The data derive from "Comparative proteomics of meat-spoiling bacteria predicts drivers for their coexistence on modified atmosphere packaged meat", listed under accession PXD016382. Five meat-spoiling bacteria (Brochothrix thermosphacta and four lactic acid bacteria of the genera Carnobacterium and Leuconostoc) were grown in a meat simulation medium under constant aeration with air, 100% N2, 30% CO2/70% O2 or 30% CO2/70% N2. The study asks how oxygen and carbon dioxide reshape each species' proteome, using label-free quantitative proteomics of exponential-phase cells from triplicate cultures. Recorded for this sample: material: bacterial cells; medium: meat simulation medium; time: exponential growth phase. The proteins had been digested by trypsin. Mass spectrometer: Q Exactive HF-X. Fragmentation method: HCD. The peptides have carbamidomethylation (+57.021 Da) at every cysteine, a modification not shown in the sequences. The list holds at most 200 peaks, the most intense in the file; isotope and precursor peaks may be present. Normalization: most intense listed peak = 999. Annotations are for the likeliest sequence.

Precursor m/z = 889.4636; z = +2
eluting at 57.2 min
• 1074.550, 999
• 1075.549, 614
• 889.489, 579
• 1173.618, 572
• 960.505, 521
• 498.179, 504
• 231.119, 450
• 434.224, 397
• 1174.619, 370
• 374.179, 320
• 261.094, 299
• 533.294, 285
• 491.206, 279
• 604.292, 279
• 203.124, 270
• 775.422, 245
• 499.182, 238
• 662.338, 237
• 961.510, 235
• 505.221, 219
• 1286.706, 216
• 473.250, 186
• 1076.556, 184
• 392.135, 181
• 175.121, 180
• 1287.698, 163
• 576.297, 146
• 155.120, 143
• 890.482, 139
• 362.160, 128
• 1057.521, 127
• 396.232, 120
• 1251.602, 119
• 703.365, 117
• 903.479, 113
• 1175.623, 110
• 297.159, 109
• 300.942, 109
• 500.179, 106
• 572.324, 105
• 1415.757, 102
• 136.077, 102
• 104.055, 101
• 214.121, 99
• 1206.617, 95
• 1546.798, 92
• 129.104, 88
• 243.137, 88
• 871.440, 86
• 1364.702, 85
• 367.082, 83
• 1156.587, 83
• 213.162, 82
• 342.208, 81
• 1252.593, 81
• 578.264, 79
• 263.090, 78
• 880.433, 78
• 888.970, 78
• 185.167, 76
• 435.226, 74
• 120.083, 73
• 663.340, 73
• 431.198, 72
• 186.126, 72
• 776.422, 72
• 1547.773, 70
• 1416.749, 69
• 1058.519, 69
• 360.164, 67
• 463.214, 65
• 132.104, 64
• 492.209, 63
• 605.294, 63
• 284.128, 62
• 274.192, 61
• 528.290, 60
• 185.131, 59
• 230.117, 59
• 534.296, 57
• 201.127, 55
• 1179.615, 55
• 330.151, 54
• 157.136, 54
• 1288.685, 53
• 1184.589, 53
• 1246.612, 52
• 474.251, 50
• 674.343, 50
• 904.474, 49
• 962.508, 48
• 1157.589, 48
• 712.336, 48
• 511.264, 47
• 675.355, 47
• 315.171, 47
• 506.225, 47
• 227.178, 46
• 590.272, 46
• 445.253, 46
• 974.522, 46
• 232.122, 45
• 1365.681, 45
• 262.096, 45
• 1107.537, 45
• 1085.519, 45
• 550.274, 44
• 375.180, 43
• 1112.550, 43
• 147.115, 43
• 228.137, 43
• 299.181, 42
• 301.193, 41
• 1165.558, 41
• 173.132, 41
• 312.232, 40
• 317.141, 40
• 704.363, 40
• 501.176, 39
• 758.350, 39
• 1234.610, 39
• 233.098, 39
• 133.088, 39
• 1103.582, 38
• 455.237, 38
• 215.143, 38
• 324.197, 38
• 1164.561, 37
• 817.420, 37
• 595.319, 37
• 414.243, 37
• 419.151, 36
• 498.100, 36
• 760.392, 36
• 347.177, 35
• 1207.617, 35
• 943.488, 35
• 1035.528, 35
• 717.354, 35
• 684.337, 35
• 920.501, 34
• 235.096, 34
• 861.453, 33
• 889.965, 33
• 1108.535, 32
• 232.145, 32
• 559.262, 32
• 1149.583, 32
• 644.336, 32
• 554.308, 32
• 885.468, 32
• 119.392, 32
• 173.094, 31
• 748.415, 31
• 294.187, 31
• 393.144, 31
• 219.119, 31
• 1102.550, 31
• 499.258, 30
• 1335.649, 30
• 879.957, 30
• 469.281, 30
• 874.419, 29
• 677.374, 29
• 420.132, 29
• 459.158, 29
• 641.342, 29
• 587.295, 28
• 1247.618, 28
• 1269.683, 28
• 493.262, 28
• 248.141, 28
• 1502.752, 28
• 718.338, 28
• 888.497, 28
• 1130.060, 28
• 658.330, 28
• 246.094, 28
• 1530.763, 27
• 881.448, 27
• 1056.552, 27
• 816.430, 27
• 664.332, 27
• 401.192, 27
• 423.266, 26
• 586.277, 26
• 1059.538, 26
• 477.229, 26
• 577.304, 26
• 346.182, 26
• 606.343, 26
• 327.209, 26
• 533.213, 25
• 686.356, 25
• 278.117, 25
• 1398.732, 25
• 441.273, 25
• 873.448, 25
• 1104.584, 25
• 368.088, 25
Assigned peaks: 104.055 [M immonium] | 175.121 [y1] | 185.167 [int LV-CO] | 186.126 [int VN-CO] | 203.124 [a2] | 213.162 [int LV] | 214.121 [int VN] | 215.143 [int EL-CO] | 231.119 [b2] | 232.122 [b2 isotope] | 233.098 [int ME-CO] | 235.096 [int MM-CO] | 243.137 [int EL] | 261.094 [int ME] | 262.096 [int ME isotope] | 263.090 [int MM] | 274.192 [y2] | 324.197 [int ELV-H2O] | 327.209 [int LVN] | 342.208 [int ELV] | 362.160 [b3] | 374.179 [int MEL] | 375.180 [int MEL isotope] | 392.135 [int MME] | 434.224 [y3] | 435.226 [y3 isotope] | 463.214 [a4] | 473.250 [int MELV] | 474.251 [int MELV isotope] | 491.206 [b4] | 492.209 [b4 isotope] | 505.221 [int MMEL] | 506.225 [int MMEL isotope] | 533.294 [y4] | 534.296 [y4 isotope] | 576.297 [a5] | 577.304 [a5 isotope] | 586.277 [b5-H2O] | 604.292 [b5] | 605.294 [b5 isotope] | 662.338 [y5] | 663.340 [y5 isotope] | 703.365 [b6] | 704.363 [b6 isotope] | 775.422 [y6] | 776.422 [y6 isotope] | 879.957 [p-H2O(2+)] | 885.468 [y7-H2O] | 903.479 [y7] | 904.474 [y7 isotope] | 943.488 [y8-NH3] | 960.505 [y8] | 961.510 [y8 isotope] | 962.508 [y8 2nd isotope] | 1057.521 [y9-NH3] | 1058.519 [y9-NH3 isotope] | 1074.550 [y9] | 1075.549 [y9 isotope] | 1076.556 [y9 2nd isotope] | 1156.587 [y10-NH3] | 1157.589 [y10-NH3 isotope] | 1173.618 [y10] | 1174.619 [y10 isotope] | 1175.623 [y10 2nd isotope] | 1269.683 [y11-NH3] | 1286.706 [y11] | 1398.732 [y12-NH3] | 1415.757 [y12] | 1416.749 [y12 isotope] | 1546.798 [y13]
Candidate peptides: {"VMMELVNGQLEVCVR via the M+1 peak": "high"}
Chemical formula: C74H129N21O23S3
Matched intensity: 59%
Backbone bonds with an ion: 13 of 14
Neutral mass: 1776.913 Da (M+1 peak)